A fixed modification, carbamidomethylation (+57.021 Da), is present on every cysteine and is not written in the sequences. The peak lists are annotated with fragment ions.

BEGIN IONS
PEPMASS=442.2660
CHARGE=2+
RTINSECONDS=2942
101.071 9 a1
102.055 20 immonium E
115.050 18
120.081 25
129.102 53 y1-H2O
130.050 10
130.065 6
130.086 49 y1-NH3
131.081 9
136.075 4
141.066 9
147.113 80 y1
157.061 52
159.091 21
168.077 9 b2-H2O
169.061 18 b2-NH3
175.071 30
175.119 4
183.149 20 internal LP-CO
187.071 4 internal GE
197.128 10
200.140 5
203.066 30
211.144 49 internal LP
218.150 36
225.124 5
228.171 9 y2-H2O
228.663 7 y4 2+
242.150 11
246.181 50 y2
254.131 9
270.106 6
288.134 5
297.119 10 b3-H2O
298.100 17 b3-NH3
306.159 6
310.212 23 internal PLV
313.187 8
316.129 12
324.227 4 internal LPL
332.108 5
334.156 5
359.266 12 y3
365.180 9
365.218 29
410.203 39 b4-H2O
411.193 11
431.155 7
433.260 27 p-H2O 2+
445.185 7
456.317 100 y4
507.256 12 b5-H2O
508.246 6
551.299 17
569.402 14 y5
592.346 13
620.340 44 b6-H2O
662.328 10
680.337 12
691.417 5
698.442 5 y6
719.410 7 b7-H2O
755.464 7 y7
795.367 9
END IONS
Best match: QGELPLVK - confident, 99%
Explained intensity: 59%
Cleavages seen: 7 of 7
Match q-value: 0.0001
Protein match: Cleavage and polyadenylation specificity factor subunit 1 (CPSF1, Q10570)
Taxon: Homo sapiens
Neutral mass: 882.517 Da
Order not shown by the fragments: none
Probably co-isolated: SDEWFAK (2+, m/z 441.70): b2 203.07, y2 218.15, b3 332.11, y3 365.22, y4 551.30, y5 680.34, y6 795.37

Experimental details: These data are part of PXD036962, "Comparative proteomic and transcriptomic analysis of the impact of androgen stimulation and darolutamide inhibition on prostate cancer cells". This one is from Homo sapiens. Recorded for this sample: strain: VCaP; material: prostate cancer cell line. Enzyme: trypsin. Measured on Q Exactive Plus (HCD).